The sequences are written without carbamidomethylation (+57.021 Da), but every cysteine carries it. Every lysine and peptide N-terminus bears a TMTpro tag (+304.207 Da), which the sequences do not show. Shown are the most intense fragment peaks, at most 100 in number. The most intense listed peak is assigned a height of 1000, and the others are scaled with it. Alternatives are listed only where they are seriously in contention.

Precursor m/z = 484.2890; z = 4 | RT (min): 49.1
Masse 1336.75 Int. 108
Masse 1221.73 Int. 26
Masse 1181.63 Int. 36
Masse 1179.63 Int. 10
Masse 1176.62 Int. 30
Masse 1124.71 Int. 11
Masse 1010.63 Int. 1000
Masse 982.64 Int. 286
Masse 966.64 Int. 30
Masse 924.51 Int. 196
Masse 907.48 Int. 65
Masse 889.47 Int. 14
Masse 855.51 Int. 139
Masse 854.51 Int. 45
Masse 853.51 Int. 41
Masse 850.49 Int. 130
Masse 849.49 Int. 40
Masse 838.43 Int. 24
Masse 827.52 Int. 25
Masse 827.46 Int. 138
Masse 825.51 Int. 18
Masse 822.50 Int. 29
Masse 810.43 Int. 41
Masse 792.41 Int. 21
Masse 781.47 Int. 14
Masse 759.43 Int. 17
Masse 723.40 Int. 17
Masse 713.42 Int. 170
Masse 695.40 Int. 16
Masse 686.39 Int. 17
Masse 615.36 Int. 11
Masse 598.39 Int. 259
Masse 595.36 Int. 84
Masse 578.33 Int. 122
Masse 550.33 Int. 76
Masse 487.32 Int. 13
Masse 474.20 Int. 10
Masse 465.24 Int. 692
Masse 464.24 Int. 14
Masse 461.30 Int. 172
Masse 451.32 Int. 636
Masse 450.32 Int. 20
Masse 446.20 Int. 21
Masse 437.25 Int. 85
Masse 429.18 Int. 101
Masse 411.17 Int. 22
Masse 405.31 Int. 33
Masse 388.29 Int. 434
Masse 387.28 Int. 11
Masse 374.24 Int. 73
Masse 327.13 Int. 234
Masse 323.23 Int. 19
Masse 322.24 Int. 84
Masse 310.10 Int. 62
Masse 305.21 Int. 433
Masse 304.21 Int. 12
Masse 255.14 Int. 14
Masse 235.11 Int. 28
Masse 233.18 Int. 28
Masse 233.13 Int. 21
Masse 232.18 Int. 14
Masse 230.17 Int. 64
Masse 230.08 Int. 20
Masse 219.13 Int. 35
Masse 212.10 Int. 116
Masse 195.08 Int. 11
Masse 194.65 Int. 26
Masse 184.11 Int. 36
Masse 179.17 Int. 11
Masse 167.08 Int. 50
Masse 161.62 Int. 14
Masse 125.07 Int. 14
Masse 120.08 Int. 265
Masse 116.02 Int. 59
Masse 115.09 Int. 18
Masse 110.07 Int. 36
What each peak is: 120.08 imm F, 184.11 PN-CO internal, 212.10 PN internal, 230.08 ND internal, 305.21 intact tag, 327.13 PND internal, 437.25 a1, 451.32 y1, 465.24 b1, 474.20 PNDF internal, 550.33 a2, 578.33 b2, 598.39 y2, 695.40 y3-H2O, 713.42 y3, 759.43 KPND internal, 810.43 y4-NH3, 827.46 y4, 907.48 y5-NH3, 924.51 y5, 982.64 a3, 1010.63 b3, 1221.73 b5, 1336.75 b6
Proposed peptides:
1) CIKPNDFK (confidence 0.99)
PTMs: only the fixed ones; Elemental formula: C69[13C]21H147N15[15N]6O22S; Precursor error: -0.4 ppm; Matched intensity: 68%; Cleavages seen: 7 of 7; Protein match: Unconventional myosin-Va (Myo5a, Q9QYF3); Observed mass: 1933.127 Da

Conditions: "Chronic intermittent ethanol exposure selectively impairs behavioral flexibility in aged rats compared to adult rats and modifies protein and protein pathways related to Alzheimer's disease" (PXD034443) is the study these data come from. This one is from Rattus norvegicus. Sample details: material: hippocampus; time: young adult (8 weeks old at start); tmt mix: ethanol gavage and water gavage rats; fraction: 14. Protein digestion was performed with trypsin. Data acquired on Q Exactive HF.